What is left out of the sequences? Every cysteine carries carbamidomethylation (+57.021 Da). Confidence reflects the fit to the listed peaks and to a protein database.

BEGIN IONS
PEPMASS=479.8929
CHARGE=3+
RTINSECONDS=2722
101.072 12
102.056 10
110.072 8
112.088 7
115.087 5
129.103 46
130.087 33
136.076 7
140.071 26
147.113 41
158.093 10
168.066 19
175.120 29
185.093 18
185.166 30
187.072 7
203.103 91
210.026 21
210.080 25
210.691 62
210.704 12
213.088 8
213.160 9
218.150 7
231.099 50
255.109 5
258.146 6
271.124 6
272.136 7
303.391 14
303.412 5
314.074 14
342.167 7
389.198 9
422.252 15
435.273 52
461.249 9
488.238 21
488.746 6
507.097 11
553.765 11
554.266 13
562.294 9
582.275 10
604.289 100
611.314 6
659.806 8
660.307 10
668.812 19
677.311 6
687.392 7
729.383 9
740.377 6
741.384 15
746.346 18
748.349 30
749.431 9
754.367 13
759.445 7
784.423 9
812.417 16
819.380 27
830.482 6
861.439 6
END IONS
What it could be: {"TETMRPCTNATR": "firm, 99%"}
Precursor mass error: +4.7 ppm
From protein: SD01848p (CPT2, Q8MQY1)
Location: 534-545
Organism: Drosophila melanogaster
Stretches of unproven order: M4-R5, P6-C7, N9-T11
Peak annotations: y_10(2+) 604.289 | a_2 203.103 | b_2 231.099 | y_1 175.120 | y_7 819.380 | y_11(2+) 668.812 | y_9(2+)+i 554.266 | y_9(2+) 553.765 | imm. E 102.056 | y_11-H2O(2+)+i 660.307 | y_1-NH3 158.093 | y_5 562.294 | TMR internal 389.198 | y_4 461.249 | y_11-H2O(2+) 659.806 | b_2-H2O 213.088 | imm. R-NH3 112.088

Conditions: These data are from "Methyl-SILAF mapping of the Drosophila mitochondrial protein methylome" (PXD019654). The sample is from Drosophila melanogaster. Peptides were generated by digestion with trypsin. Precursors were fragmented using HCD.